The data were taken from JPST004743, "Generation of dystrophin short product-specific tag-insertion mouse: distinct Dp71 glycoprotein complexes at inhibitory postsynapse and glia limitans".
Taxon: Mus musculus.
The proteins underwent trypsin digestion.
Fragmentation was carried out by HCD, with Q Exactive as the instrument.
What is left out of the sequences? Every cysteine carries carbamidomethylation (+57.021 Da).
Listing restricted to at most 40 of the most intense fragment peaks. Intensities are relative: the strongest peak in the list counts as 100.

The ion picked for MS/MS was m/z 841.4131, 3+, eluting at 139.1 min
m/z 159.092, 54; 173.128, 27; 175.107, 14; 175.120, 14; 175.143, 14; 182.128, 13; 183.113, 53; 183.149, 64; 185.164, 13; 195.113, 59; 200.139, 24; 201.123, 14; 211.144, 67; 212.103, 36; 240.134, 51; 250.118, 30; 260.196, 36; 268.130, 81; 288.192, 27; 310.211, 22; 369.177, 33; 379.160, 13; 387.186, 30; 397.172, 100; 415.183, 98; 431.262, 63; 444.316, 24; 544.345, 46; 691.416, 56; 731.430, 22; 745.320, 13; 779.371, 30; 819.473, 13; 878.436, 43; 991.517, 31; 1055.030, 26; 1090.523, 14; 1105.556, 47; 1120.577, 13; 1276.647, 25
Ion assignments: nothing assigned
Best candidate: unidentified